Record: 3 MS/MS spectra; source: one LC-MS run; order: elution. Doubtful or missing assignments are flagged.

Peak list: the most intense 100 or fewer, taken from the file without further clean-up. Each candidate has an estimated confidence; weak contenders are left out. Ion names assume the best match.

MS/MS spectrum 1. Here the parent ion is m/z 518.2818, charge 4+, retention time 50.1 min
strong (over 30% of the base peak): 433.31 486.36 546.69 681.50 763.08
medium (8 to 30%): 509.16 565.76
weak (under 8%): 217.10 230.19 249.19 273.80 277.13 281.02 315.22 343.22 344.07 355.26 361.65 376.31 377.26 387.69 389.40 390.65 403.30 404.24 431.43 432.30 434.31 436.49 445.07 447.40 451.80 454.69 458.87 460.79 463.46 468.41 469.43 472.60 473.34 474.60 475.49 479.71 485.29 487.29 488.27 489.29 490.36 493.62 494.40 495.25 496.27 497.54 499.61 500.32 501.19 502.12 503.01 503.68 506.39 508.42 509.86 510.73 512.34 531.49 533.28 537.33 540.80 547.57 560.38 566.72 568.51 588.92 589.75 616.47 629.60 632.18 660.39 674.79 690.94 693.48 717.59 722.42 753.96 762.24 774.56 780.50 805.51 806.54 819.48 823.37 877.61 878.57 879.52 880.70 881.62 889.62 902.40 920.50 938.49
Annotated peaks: y3^2+ (273.80); y4^2+ (355.26); y1 (376.31); y1 isotope (377.26); y2 (433.31); y2 isotope (434.31); b9^3+ (454.69); b6^2+ (503.68); b10^3+ (509.16); b11^3+ or y3 (546.69); b12^3+ (565.76); b9^2+ (681.50); b10^2+ (763.08)
Interpretation: [+229.1629]-HYLHPEEPEYLGK[+229.1629]
Chance of being right: 0.85
Could also be: other, 0.15

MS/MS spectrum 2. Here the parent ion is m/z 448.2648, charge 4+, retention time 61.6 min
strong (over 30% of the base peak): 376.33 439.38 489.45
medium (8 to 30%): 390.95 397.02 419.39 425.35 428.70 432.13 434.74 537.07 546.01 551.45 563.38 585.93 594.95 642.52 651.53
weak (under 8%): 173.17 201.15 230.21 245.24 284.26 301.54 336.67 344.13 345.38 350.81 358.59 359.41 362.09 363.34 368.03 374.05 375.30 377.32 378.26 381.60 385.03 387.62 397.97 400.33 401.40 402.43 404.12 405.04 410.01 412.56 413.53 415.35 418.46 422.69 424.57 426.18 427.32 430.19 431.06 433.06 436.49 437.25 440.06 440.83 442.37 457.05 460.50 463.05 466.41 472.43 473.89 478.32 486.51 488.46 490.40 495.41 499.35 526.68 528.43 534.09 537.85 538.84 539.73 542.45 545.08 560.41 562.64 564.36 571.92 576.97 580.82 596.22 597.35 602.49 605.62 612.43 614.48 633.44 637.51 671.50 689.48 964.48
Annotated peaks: y2^2+ (245.24); b4^2+ (350.81); y1 (376.33); y1 isotope (377.32); b8^3+ (397.02); b2 (400.33); b5^2+ (401.40); b9^3+ (434.74); y2 (489.45); y2 isotope (490.40); y7-18^2+ (537.07); y7^2+ (546.01); b7^2+ (551.45); b3 (563.38); b3 isotope (564.36); b8-18^2+ (585.93); b8^2+ (594.95); y3 (602.49); y8^2+ (614.48); b9-18^2+ (642.52); b9^2+ (651.53)
Interpretation: [+229.1629]-GLYHTYHSLLK[+229.1629]
Chance of being right: 0.99
Could also be: -

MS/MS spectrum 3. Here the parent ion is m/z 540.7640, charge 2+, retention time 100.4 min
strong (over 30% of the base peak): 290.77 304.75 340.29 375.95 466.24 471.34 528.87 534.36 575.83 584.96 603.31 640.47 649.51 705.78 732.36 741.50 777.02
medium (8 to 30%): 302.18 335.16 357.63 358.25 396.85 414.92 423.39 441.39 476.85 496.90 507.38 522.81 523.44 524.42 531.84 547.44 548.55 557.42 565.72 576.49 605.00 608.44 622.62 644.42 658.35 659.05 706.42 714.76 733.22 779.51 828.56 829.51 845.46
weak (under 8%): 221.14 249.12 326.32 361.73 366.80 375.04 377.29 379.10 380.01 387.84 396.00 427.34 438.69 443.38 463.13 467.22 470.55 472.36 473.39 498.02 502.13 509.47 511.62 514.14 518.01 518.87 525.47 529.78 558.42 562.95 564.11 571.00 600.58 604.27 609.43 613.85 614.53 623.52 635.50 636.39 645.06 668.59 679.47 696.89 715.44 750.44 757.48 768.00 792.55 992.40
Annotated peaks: no ion series assigned
Interpretation: unknown

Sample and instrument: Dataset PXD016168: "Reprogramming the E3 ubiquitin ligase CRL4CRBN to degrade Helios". Biological source: Homo sapiens. Digestion enzyme: trypsin. Tandem mass spectra were obtained on Orbitrap Fusion Lumos by means of CID fragmentation. Fragment tolerance: 0.5 m/z.